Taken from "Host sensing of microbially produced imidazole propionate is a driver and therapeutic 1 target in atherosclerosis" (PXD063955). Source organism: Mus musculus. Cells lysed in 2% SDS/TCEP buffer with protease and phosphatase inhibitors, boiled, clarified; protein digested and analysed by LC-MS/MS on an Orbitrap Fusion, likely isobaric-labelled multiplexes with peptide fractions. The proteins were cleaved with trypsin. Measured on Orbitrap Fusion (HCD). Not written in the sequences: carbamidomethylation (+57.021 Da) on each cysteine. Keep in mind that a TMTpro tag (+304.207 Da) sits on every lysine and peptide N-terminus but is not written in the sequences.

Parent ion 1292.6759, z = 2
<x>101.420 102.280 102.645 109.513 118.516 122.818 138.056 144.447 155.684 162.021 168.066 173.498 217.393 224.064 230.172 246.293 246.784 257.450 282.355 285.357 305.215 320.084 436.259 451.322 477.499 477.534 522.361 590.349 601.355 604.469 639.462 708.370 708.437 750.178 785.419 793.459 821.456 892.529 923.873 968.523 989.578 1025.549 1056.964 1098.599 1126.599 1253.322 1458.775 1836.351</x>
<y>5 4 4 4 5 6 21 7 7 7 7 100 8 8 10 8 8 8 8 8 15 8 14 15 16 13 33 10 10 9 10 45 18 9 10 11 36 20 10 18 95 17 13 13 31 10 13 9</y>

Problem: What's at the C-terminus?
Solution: Lysine (K).

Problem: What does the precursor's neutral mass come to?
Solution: Mass (neutral) 2583.337 Da, computed as (m/z − 1.00728) × 2.

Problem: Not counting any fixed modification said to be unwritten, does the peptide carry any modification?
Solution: Nope.

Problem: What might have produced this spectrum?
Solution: MASNIFGTPEENPPSWAK, probability 99%

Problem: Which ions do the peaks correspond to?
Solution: 305.215 [intact tag], 436.259 [b1], 451.322 [y1], 522.361 [y2], 708.370 [b4], 708.437 [y3], 793.459 [a5], 821.456 [b5], 892.529 [y5], 968.523 [b6], 989.578 [y6], 1025.549 [b7], 1098.599 [a8], 1126.599 [b8], 1458.775 [y10]

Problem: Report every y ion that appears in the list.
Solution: y1, y2, y3, y5, y6 and y10.

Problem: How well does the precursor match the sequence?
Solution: The calculated m/z equals 1292.6717; accordingly, the error equals +3.2 ppm.